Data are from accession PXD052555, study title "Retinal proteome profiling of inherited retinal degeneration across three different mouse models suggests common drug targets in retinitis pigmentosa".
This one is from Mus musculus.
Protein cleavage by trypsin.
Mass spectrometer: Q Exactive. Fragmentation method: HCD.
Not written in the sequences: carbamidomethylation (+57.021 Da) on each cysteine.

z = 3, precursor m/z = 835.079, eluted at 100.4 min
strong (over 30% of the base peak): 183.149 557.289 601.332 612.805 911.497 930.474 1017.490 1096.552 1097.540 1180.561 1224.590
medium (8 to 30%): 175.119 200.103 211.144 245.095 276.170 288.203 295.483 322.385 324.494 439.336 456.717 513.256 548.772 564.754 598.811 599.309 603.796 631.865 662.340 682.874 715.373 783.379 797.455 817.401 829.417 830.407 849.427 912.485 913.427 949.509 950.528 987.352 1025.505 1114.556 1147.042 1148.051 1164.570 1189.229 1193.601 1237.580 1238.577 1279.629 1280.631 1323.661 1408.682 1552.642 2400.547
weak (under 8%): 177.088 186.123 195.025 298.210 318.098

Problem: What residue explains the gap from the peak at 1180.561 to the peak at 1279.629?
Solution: Taking the difference yields 99.068, in agreement with valine (V), residue mass 99.068.

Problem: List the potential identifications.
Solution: PLSNAYHELAQVYSTNNPSELR
How sure: near certain, 99%

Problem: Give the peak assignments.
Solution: 175.119 y1; 183.149 a2; 200.103 int. AQ; 211.144 b2; 288.203 y2; 456.717 b8^2+; 513.256 b9^2+; 548.772 b10^2+; 601.332 y5; 603.796 b11-H2O^2+; 612.805 b11^2+; 662.340 b12^2+; 715.373 y6; 783.379 b7; 829.417 y7; 1017.490 y9; 1025.505 b9; 1096.552 b10; 1147.042 y20^2+; 1180.561 y10; 1224.590 b11; 1279.629 y11; 1280.631 y11 isotope; 1323.661 b12

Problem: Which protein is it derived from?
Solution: COP9 signalosome complex subunit 3 (Cops3, O88543), residues 255 to 276; it is shared, with other genes numbering 1.

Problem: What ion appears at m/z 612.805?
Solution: m/z 612.805 is b11^2+: the first 11 residues (PLSNAYHELAQ), charge 2+.